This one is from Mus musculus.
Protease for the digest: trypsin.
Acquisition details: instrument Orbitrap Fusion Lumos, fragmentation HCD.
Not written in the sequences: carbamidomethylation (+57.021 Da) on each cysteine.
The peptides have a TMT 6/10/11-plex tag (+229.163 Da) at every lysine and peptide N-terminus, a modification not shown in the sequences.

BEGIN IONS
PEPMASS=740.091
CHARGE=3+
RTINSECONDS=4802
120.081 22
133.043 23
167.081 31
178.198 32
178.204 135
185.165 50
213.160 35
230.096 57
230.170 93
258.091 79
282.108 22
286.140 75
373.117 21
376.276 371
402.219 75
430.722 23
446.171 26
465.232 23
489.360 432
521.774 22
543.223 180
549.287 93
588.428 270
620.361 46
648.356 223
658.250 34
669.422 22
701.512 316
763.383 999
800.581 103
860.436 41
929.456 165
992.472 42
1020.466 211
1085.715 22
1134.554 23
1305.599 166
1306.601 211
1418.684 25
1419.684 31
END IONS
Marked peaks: y_1 376.276 | y_2 489.360 | y_3 588.428 | y_4 701.512 | y_5 800.581 | y_8 1085.715 | b_2 402.219 | b_3 549.287 | b_4 648.356 | b_5 763.383 | b_6 860.436 | b_7 1020.466 | b_10 1305.599 | b_11 1418.684 | a_4 620.361 | a_7 992.472 | internal LV-28 185.165 | internal LV 213.160 | internal PC-28 230.096 | internal PC 258.091 | internal LGD 286.140 | internal DPC 373.117 | internal CLGD 446.171 | internal PCLGD 543.223 | Imm-F 120.081 | Imm-C(cam) 133.043 | whole tag 230.170 | b_10 M+1 1306.601 | b_11 M+1 1419.684
Best candidate: GDFVDPCLGDLVLVLK 99%
Mods: only the fixed ones
Molecular formula: C96[13C]8H170N20[15N]2O28S
Explained intensity: 89%
Bonds covered: 13 of 15
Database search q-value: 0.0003
Taxon: Mus musculus
Neutral mass: 2217.251 Da